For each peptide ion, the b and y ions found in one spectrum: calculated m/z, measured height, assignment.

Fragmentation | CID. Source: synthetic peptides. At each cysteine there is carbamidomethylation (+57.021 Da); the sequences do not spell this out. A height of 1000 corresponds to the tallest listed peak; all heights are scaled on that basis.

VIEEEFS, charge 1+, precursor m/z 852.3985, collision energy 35
342.202 20 b3
471.245 70 b4
511.203 40 y4
600.288 420 b5
640.246 60 y5
747.356 1000 b6

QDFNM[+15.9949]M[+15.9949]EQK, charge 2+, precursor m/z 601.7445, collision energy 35
275.171 400 y2
404.214 400 y3
406.667 600 y6(2+)
480.202 800 y7(2+)
551.249 1000 y4
698.285 800 y5
812.328 800 y6
928.318 200 b7
959.396 800 y7
1056.376 200 b8

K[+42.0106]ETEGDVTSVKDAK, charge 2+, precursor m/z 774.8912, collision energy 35
218.150 60 y2
300.155 340 b2
333.177 190 y3
401.203 260 b3
424.248 10 y8(2+)
461.272 240 y4
510.272 50 y10(2+)
530.246 180 b4
544.759 10 b10(2+)
560.340 100 y5
574.793 30 y11(2+)
587.267 50 b5
625.317 250 y12(2+)
647.372 470 y6
666.320 140 b12(2+)
689.838 80 y13(2+)
702.294 420 b6
748.420 610 y7
801.362 80 b7
847.488 640 y8
902.410 190 b8
962.515 150 y9
989.442 40 b9
1019.537 850 y10
1088.511 100 b10
1148.579 310 y11
1216.606 60 b11
1249.627 990 y12
1331.633 1000 b12
1378.670 60 y13
1402.670 110 b13

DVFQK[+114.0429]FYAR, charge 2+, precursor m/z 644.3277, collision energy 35
215.103 30 b2
246.156 80 y2
362.171 40 b3
409.219 170 y3
463.746 60 y6(2+)
490.230 20 b4
537.280 1000 y7(2+)
556.288 320 y4
557.272 60 b8(2+)
586.814 250 y8(2+)
732.367 80 b5
798.426 320 y5
879.436 60 b6
926.484 150 y6
1042.499 60 b7
1073.553 80 y7
1113.536 60 b8